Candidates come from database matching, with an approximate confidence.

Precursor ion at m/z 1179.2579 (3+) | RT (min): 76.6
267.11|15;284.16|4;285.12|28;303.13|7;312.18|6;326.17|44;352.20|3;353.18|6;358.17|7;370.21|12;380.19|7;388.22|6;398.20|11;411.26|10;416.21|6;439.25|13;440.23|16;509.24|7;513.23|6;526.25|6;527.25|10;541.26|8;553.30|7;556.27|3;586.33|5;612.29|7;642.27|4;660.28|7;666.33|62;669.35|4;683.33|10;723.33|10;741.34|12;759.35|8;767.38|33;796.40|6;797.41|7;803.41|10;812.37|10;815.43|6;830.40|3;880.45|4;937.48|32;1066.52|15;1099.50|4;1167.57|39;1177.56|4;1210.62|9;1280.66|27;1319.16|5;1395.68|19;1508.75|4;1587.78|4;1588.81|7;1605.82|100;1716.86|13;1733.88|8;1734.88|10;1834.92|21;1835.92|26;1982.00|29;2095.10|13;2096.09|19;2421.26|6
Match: GGTSIEDVAATNPEVIFTQPIDITEGLTPEGAHR - confident
Formula: C153H243N41O55
Calculated monoisotopic mass: 3534.7478 Da
Precursor error: +1.1 ppm
Cleavages seen: 19 of 33
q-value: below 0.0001
Organism: Phaeodactylum tricornutum
Precursor neutral mass: 3534.752 Da
Order taken from the database: G1-S4, E6-D7, A9-N12, P13-I16, P20-I21, P29-E30, G31-A32, H33-R34
Annotation:
  285.12 b4-H2O
  303.13 b4
  312.18 y2
  326.17 internal PEV
  388.22 a5
  398.20 b5-H2O
  416.21 b5
  439.25 internal PEVI
  440.23 y4
  527.25 b6-H2O
  642.27 b7-H2O
  660.28 b7
  666.33 y6
  669.35 internal PIDITE
  741.34 b8-H2O
  759.35 b8
  767.38 y7
  803.41 y15(2+)
  812.37 b9-H2O
  880.45 y8
  937.48 y9
  1066.52 y10
  1167.57 y11
  1210.62 y22(2+)
  1280.66 y12
  1395.68 y13
  1588.81 y15-NH3
  1605.82 y15
  1716.86 y16-NH3
  1733.88 y16
  1734.88 y16 13C
  1834.92 y17
  1835.92 y17 13C
  1982.00 y18

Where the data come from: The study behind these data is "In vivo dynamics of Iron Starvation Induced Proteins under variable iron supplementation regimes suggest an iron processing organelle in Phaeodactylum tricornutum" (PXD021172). Origin (species): Phaeodactylum tricornutum. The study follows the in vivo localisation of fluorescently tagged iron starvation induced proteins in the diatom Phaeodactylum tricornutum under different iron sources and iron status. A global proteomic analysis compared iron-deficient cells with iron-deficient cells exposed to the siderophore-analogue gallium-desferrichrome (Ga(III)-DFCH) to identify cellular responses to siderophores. Recorded for this sample: material: cells. Enzymatic digestion was performed using trypsin. Mass spectrometer used: Q Exactive Plus.